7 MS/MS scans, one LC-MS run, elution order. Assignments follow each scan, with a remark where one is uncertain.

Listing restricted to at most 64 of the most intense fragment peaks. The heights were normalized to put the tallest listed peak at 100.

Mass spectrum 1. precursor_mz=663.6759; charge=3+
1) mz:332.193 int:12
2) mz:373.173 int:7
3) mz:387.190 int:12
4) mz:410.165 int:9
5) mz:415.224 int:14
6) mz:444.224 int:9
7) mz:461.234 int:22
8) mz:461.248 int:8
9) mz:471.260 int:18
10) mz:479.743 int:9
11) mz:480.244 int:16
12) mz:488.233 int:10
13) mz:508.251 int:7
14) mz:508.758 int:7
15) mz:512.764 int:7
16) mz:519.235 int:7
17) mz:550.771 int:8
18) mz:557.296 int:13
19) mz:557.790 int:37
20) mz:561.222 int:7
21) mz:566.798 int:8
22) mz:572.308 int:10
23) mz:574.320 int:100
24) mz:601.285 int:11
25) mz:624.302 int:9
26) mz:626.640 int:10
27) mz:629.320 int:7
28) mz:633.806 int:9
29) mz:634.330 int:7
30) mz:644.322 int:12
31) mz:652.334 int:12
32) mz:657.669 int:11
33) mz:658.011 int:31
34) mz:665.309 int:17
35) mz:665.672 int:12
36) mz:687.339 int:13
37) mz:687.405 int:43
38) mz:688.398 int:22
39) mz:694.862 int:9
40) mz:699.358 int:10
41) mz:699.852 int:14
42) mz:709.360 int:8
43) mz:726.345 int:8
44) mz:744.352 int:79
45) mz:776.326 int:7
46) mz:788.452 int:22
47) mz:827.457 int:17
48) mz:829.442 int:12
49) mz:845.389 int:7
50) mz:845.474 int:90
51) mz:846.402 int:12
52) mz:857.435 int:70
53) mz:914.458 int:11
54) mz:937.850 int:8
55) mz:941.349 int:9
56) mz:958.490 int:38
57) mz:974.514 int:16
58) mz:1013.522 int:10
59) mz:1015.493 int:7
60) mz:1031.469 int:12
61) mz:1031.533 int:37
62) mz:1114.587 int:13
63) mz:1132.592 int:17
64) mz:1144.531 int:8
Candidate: unassigned

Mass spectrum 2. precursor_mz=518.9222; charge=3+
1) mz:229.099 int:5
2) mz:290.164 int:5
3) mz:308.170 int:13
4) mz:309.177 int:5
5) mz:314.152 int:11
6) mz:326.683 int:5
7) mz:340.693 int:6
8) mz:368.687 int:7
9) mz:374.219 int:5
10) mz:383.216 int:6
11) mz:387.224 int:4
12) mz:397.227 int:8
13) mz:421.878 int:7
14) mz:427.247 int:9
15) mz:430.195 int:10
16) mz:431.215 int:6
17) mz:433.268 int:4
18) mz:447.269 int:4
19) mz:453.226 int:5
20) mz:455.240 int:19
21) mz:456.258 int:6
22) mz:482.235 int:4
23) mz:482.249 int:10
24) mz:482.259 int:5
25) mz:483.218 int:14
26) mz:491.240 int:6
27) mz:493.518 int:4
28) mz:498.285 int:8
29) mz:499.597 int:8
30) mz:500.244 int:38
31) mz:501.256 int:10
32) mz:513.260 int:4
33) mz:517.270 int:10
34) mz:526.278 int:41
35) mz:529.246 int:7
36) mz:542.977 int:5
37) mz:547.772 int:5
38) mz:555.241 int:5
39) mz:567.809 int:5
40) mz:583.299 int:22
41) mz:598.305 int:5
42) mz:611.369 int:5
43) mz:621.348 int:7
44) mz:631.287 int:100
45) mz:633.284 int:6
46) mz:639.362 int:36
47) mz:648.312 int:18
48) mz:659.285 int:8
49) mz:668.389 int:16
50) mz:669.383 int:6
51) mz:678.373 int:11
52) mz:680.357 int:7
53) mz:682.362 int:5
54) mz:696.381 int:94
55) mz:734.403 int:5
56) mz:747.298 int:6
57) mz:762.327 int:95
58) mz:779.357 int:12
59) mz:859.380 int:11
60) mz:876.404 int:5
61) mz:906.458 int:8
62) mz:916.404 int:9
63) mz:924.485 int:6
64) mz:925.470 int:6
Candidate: GIHFALGPMMN[-17.0265]IDR [70%]; or anything else [30%]
Ion assignments: 229.10 int. PM | 290.16 b3-H2O | 308.17 b3 | 397.23 b8^2 | 427.25 a4 | 430.20 y7^2 | 455.24 b4 | 482.24 y4-H2O | 483.22 y4-NH3 | 498.29 a5 | 500.24 y4 | 526.28 b5 | 611.37 a6 | 621.35 b6-H2O | 631.29 y5 | 639.36 b6 | 668.39 a7 | 678.37 b7-H2O | 696.38 b7 | 762.33 y6 | 859.38 y7 | 906.46 b9-H2O | 916.40 y8 | 924.49 b9

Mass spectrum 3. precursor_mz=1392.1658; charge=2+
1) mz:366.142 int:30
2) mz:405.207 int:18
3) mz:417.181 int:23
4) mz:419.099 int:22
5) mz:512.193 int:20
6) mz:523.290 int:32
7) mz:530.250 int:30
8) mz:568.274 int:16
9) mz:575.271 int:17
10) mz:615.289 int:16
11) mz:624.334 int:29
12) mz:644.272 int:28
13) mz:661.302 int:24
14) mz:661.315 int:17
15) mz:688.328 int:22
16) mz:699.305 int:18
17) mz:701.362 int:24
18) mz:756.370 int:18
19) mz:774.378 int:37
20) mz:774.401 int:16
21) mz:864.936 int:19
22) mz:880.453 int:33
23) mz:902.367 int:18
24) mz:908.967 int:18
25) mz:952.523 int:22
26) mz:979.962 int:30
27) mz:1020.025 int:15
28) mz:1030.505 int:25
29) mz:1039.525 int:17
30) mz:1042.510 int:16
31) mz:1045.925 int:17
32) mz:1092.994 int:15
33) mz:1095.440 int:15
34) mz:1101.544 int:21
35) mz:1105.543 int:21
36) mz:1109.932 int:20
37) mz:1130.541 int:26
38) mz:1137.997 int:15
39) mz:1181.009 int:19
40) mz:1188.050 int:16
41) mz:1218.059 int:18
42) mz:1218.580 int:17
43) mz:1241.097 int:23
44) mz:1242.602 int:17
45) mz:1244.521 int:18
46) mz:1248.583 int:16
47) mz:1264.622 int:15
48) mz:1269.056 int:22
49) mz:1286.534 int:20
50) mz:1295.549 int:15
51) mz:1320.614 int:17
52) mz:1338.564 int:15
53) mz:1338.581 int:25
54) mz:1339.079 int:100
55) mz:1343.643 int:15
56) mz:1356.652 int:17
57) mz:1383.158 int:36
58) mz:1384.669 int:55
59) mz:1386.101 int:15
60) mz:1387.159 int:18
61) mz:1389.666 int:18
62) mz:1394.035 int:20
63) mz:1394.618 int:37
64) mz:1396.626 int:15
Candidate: GSNASIMLQQEDLQNIC[+57.0215]QQTGFTAK as its M+1 isotope [60%]; or anything else [40%]
Ion assignments: 417.18 b5 | 523.29 y5 | 530.25 b6 | 624.33 y6 | 644.27 b7-NH3 | 661.30 b7 | 756.37 b8-H2O | 774.38 b8 | 880.45 y8 | 1030.51 b10 | 1218.58 y21-NH3^2 | 1383.16 precursor-NH3^2

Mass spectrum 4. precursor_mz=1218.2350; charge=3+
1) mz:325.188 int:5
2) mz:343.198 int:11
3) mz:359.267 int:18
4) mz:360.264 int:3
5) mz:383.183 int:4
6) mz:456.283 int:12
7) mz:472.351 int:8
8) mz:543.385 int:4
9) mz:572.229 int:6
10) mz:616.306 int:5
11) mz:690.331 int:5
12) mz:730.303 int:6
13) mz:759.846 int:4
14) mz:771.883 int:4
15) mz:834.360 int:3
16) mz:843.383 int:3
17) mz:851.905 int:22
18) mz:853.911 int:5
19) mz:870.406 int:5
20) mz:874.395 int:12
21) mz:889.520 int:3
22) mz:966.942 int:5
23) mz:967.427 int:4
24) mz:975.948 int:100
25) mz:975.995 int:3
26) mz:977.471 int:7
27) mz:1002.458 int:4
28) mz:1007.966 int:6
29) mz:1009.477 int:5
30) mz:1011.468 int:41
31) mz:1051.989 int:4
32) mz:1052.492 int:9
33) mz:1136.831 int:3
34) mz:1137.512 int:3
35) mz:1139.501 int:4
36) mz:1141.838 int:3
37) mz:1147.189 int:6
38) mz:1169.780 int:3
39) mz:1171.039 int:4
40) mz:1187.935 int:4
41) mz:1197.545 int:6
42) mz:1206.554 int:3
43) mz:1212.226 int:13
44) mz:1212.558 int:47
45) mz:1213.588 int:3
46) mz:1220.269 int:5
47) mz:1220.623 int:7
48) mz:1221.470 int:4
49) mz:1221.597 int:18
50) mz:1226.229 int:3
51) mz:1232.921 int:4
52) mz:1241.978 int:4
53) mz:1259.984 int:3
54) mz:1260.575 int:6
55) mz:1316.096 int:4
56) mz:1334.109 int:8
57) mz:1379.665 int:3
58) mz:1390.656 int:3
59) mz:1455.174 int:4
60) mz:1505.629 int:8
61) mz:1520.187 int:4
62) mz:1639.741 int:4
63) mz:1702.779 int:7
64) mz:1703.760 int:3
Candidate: LSQIC[+57.0215]EELFTHC[+57.0215]LAPNTSGDGTGC[+57.0215]DNMTAIIVK [90%]
Mods: carbamidomethylation on C5, carbamidomethylation on C12 and carbamidomethylation on C24
Source protein: protein-serine/threonine phosphatase (EDS130_LOCUS28932, A0A815BFR9)
Stretches of unproven order: L1-T10, H11-C12, P15-N16, S18-D20, G21-D25, N26-T28, I31-K33
Ion assignments: 359.27 y3 | 472.35 y4 | 543.39 y5 | 572.23 int. PNTSGD | 690.33 y13^2 | 759.85 b12^2 | 843.38 b14-NH3^2 | 851.91 b14^2 | 870.41 y17^2 | 889.52 y8 | 966.94 y19-H2O^2 | 967.43 y19-NH3^2 | 975.95 y19^2 | 1002.46 y20-H2O^2 | 1007.97 b17^2 | 1011.47 y20^2 | 1137.51 b20^2 | 1139.50 y22-NH3^2 | 1212.23 precursor-H2O^3 | 1212.56 precursor-NH3^3 | 1221.60 b10 | 1379.67 y13 | 1702.78 b14

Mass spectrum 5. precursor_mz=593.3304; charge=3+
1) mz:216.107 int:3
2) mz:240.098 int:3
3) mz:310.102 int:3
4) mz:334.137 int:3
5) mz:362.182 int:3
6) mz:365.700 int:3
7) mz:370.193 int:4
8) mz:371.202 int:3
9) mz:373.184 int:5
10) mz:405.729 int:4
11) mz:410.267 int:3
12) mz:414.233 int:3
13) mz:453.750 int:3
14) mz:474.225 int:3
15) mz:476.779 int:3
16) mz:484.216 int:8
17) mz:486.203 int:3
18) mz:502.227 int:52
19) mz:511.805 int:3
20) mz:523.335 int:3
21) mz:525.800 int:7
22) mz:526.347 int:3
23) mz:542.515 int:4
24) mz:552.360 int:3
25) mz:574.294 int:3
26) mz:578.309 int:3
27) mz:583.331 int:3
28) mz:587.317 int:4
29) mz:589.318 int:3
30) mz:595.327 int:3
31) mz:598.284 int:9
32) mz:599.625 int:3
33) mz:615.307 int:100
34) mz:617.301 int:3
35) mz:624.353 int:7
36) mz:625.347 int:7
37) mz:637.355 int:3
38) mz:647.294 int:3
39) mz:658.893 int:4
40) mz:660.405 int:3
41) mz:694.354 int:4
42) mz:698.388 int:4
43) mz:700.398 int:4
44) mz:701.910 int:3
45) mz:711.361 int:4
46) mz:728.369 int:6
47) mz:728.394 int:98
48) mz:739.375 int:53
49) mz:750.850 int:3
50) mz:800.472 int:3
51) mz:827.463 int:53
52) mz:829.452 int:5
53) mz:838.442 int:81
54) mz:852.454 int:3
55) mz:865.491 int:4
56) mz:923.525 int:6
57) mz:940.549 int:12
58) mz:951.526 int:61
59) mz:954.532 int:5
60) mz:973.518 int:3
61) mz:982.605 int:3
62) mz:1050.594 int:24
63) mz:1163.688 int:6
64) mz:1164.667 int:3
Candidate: GPVRVDDVLVLLES[-18.0106]ER [50%]; or GPVRVDDVLVLLESE[-18.0106]R [35%]; or anything else [15%]
Too few site-determining ions to place the modification firmly.
Ion assignments under the best match: 370.19 b7^2 | 371.20 int. RVD | 373.18 y3 | 414.23 y7^2 | 484.22 y4-H2O | 502.23 y4 | 525.80 b10^2 | 598.28 y5-NH3 | 615.31 y5 | 624.35 b6 | 711.36 y6-NH3 | 728.39 y6 | 739.38 b7 | 827.46 y7 | 838.44 b8 | 923.53 y8-NH3 | 940.55 y8 | 951.53 b9 | 1050.59 b10 | 1163.69 b11

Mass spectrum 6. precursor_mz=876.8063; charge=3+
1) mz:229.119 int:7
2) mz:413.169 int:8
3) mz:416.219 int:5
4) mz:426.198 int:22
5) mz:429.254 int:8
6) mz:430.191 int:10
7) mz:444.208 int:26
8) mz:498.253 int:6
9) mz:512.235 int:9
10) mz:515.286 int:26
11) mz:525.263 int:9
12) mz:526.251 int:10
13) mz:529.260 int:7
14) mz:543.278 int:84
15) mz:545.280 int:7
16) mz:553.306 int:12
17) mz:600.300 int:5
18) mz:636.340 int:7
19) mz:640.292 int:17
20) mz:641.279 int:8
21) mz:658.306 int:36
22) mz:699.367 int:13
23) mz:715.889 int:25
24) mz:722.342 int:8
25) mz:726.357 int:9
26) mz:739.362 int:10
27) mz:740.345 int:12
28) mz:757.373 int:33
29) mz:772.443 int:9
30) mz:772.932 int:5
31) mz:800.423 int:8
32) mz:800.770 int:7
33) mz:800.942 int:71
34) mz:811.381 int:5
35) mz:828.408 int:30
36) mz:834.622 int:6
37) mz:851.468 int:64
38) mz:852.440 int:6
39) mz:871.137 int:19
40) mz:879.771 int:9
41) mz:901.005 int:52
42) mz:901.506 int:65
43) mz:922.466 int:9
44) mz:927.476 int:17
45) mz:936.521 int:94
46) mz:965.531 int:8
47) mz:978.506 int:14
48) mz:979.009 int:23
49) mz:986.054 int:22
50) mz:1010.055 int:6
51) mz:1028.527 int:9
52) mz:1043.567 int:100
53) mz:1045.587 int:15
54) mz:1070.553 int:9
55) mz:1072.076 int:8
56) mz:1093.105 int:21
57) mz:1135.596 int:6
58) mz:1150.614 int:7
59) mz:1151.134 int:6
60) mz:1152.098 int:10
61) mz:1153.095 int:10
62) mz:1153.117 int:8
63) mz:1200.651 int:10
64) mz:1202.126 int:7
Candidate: unidentified

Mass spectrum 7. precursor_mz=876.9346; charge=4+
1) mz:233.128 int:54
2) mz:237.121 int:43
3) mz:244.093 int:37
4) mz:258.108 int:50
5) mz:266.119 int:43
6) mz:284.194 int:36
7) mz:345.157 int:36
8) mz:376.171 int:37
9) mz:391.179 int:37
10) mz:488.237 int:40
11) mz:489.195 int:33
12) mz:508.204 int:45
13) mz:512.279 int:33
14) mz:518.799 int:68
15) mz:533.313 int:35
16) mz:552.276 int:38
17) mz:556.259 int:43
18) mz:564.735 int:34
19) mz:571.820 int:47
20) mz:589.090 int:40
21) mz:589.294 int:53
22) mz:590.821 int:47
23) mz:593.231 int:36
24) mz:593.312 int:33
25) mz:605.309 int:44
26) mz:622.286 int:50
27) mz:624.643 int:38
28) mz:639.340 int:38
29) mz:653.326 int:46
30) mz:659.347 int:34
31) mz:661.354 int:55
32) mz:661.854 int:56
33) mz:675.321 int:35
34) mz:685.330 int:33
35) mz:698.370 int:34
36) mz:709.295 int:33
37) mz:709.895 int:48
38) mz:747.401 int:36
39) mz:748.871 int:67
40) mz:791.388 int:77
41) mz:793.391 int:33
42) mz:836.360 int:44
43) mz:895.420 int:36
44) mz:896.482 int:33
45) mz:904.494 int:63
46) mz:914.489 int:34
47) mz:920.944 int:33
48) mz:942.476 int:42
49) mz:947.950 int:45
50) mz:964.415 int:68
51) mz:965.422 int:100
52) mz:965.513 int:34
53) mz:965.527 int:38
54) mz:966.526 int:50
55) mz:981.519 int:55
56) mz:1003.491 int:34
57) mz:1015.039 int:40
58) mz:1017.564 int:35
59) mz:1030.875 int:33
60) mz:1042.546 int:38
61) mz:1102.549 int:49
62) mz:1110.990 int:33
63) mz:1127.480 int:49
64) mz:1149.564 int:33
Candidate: ILGVHMINSVAGELINEAALAMEYGASC[+57.0215]EDVAR as its M+1 isotope [50%]; or ILGVHMINSVAGELIN[+0.9840]EAALAMEYGASC[+57.0215]EDVAR [5%]; or anything else [45%]
The 1 Da shift has two readings: isotope or deamidation.
Ion assignments under the best match: 284.19 b3 | 589.29 y5 | 661.35 b13^2 | 661.85 b13^2 iso1 | 836.36 y7 | 964.42 y9 | 965.42 y9 iso1 | 965.53 b9 | 966.53 b9 iso1 | 1015.04 b20-NH3^2 | 1127.48 y10

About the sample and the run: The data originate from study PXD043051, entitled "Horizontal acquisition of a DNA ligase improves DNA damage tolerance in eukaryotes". In terms of species, the sample is from Adineta vaga. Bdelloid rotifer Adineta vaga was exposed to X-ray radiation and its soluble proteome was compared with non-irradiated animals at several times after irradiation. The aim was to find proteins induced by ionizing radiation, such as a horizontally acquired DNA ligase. Conditions of this sample: material: whole animal soluble protein extract. Proteins were subjected to digestion with trypsin. The measurements were made on timsTOF Pro.